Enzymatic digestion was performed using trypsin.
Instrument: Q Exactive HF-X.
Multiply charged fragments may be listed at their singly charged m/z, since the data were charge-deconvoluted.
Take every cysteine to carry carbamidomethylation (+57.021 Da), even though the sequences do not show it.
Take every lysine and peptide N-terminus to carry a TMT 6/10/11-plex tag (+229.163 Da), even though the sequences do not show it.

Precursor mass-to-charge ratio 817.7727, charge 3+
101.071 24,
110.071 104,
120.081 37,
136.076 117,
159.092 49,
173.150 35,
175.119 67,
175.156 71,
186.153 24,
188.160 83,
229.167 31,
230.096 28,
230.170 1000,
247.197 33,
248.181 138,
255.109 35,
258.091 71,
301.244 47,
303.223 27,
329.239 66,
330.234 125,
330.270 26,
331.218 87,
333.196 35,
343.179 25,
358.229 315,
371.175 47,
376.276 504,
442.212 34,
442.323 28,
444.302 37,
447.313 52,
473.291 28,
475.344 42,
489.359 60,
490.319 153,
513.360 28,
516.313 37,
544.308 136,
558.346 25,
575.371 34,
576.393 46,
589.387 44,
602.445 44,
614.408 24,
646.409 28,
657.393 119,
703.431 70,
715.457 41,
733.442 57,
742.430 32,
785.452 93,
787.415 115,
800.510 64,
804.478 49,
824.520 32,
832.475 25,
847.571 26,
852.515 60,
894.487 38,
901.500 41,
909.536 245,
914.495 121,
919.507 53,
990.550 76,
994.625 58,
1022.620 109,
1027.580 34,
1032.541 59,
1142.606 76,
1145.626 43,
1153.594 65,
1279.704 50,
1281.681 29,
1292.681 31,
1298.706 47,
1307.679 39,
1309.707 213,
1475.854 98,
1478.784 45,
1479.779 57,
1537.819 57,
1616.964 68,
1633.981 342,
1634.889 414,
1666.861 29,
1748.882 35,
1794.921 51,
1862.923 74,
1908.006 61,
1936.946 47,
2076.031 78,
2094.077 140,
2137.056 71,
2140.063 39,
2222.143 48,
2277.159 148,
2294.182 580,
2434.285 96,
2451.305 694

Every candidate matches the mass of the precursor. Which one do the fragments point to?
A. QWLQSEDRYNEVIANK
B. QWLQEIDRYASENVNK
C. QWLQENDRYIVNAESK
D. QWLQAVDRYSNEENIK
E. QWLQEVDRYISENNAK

Candidate B: QWLQEIDRYASENVNK. Count the b and y ions that match: 11 for A, 24 for B, 12 for C, 11 for D and 13 for E.

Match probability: 99%
Fragment ions: 101.07 -> immonium Q | 136.08 -> immonium Y | 159.09 -> immonium W | 230.17 -> whole tag | 330.23 -> a1 | 358.23 -> b1 | 376.28 -> y1 | 473.29 -> y2-NH3 | 490.32 -> y2 | 516.31 -> a2 | 544.31 -> b2 | 589.39 -> y3 | 657.39 -> b3 | 703.43 -> y4 | 785.45 -> b4 | 832.48 -> y5 | 901.50 -> y6-H2O | 914.50 -> b5 | 919.51 -> y6 | 990.55 -> y7 | 1027.58 -> b6 | 1142.61 -> b7 | 1281.68 -> b8-NH3 | 1292.68 -> y9-NH3 | 1298.71 -> b8 | 1309.71 -> y9 | 1537.82 -> y11 | 1666.86 -> y12 | 1748.88 -> b12 | 1794.92 -> y13 | 1862.92 -> b13 | 1908.01 -> y14 | 2076.03 -> b15 | 2094.08 -> y15 | 2451.31 -> p